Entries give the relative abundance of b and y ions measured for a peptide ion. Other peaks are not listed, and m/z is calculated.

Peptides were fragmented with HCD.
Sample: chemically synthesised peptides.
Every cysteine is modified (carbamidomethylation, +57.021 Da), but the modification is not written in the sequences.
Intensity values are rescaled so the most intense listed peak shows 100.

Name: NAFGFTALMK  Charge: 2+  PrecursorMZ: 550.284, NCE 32
{147.113, 10} [y1] / {186.087, 53} [b2] / {278.153, 18} [y2] / {333.156, 32} [b3] /
{355.699, 1} [y6(2+)] / {390.177, 2} [b4] / {391.237, 15} [y3] / {457.744, 4} [y8(2+)] /
{462.274, 17} [y4] / {537.246, 1} [b5] / {563.322, 22} [y5] / {710.391, 19} [y6] /
{767.412, 100} [y7] / {914.480, 87} [y8] / {985.518, 6} [y9]

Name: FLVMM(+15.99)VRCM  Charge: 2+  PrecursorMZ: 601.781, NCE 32
{150.058, 2} [y1] / {261.160, 89} [b2] / {310.089, 6} [y2] / {356.651, 2} [y5(2+)] /
{360.228, 13} [b3] / {422.171, 10} [y6(2+)] / {466.190, 17} [y3] / {471.705, 2} [y7(2+)] /
{491.269, 1} [b4] / {565.258, 25} [y4] / {638.304, 1} [b5] / {712.294, 47} [y5] /
{843.334, 94} [y6] / {893.474, 3} [b7] / {942.403, 100} [y7] / {1055.487, 9} [y8]

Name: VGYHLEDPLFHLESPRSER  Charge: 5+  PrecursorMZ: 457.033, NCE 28
{157.097, 2} [b2] / {175.119, 3} [y1] / {229.113, 1} [b4(2+)] / {285.655, 1} [b5(2+)] /
{322.677, 1} [y5(2+)] / {350.177, 1} [b6(2+)] / {366.193, 7} [y6(2+)] / {370.860, 17} [y9(3+)] /
{391.194, 1} [y3] / {407.690, 3} [b7(2+)] / {419.883, 14} [y10(3+)] / {430.715, 8} [y7(2+)] /
{456.217, 1} [b8(2+)] / {457.219, 9} [b4] / {457.577, 4} [y11(3+)] / {487.257, 30} [y8(2+)] /
{489.928, 100} [y12(3+)] / {528.271, 8} [y13(3+)] / {555.786, 41} [y9(2+)] / {571.285, 6} [y14(3+)] /
{608.979, 12} [y15(3+)] / {629.320, 38} [y10(2+)] / {644.347, 1} [y5] / {654.666, 6} [y16(3+)] /
{685.862, 6} [y11(2+)] / {731.379, 1} [y6] / {734.389, 7} [y12(2+)] / {791.902, 3} [y13(2+)] /
{814.373, 1} [b7] / {856.424, 2} [y14(2+)] / {860.422, 1} [y7] / {912.966, 1} [y15(2+)] /
{1024.510, 1} [b9]

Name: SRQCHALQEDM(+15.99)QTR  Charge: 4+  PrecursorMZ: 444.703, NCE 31
{175.119, 30} [y1] / {244.140, 11} [b2] / {266.618, 1} [b4(2+)] / {276.134, 3} [y4(2+)] /
{276.167, 50} [y2] / {335.148, 64} [b5(2+)] / {370.666, 100} [b6(2+)] / {372.199, 5} [b3] /
{404.225, 64} [y3] / {415.528, 2} [y10(3+)] / {427.208, 78} [b7(2+)] / {491.238, 81} [b8(2+)] /
{532.230, 18} [b4] / {551.261, 19} [y4] / {555.759, 35} [b9(2+)] / {613.273, 57} [b10(2+)] /
{666.288, 5} [y5] / {669.289, 21} [b5] / {686.790, 3} [b11(2+)] / {740.326, 16} [b6] /
{853.410, 23} [b7]

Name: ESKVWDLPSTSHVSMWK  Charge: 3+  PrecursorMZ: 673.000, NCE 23
{147.113, 20} [y1] / {333.192, 6} [y2] / {345.177, 15} [b3] / {394.200, 6} [y6(2+)] /
{444.245, 26} [b4] / {551.265, 17} [y4] / {580.282, 100} [y10(2+)] / {630.325, 52} [b5] /
{636.824, 94} [y11(2+)] / {650.333, 14} [y5] / {694.337, 26} [y12(2+)] / {745.352, 34} [b6] /
{787.377, 97} [y13(2+)] / {787.392, 97} [y6] / {836.911, 40} [y14(2+)] / {842.904, 8} [b15(2+)] /
{874.424, 14} [y7] / {935.943, 8} [b16(2+)] / {1062.504, 18} [y9] / {1159.556, 31} [y10]

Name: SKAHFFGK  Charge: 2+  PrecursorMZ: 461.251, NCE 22
{147.113, 7} [y1] / {204.134, 11} [y2] / {216.134, 39} [b2] / {287.171, 9} [b3] /
{351.203, 12} [y3] / {353.687, 6} [y6(2+)] / {388.198, 1} [b7(2+)] / {417.735, 15} [y7(2+)] /
{424.230, 13} [b4] / {498.271, 21} [y4] / {571.299, 8} [b5] / {635.330, 27} [y5] /
{706.367, 100} [y6] / {718.367, 12} [b6] / {775.389, 11} [b7]

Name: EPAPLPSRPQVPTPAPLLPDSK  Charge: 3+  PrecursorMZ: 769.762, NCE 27
{147.113, 2} [y1] / {227.103, 10} [b2] / {234.145, 19} [y2] / {298.140, 9} [b3] /
{385.226, 23} [y7(2+)] / {395.193, 2} [b4] / {420.745, 1} [y8(2+)] / {446.225, 43} [y4] /
{469.271, 39} [y9(2+)] / {508.277, 3} [b5] / {519.795, 2} [y10(2+)] / {559.309, 14} [y5] /
{568.322, 25} [y11(2+)] / {586.825, 2} [b11(2+)] / {617.856, 2} [y12(2+)] / {635.351, 1} [b12(2+)] /
{672.393, 2} [y6] / {685.875, 1} [b13(2+)] / {730.411, 1} [y14(2+)] / {769.445, 36} [y7] /
{808.462, 2} [y15(2+)] / {840.483, 4} [y8] / {848.462, 1} [b8] / {851.978, 3} [y16(2+)] /
{874.988, 1} [b17(2+)] / {900.504, 100} [y17(2+)] / {931.530, 1} [b18(2+)] / {937.535, 40} [y9] /
{957.046, 6} [y18(2+)] / {1005.573, 41} [y19(2+)] / {1038.583, 5} [y10] / {1041.091, 9} [y20(2+)] /
{1135.636, 25} [y11] / {1172.642, 3} [b11] / {1234.704, 1} [y12] / {1370.743, 1} [b13]

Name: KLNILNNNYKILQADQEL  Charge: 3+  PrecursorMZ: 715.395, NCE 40
{132.102, 100} [y1] / {242.186, 15} [b2] / {356.229, 16} [b3] / {469.313, 35} [b4] /
{582.397, 25} [b5] / {664.888, 16} [b11(2+)] / {696.440, 12} [b6] / {721.430, 5} [b12(2+)] /
{810.483, 11} [b7] / {924.526, 20} [b8] / {1087.589, 36} [b9] / {1215.684, 6} [b10]